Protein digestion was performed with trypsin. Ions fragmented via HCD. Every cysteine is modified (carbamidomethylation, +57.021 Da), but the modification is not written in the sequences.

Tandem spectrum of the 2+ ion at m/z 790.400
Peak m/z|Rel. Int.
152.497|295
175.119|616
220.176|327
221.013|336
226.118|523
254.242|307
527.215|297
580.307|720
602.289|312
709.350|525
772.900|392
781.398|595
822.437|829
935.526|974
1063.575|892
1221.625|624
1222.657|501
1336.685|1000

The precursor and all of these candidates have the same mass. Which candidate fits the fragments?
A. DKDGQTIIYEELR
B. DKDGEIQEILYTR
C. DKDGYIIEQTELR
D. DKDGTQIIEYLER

DKDGTQIIEYLER, labeled D. b and y ions matched to peaks: 6 for A, 3 for B, 3 for C and 8 for D.

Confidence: high, 99%
Explained peaks:
- 175.119: y1
- 580.307: y4
- 709.350: y5
- 822.437: y6
- 935.526: y7
- 1063.575: y8
- 1221.625: y10
- 1336.685: y11
- 226.118: b2-H2O
- 781.398: parent-H2O²⁺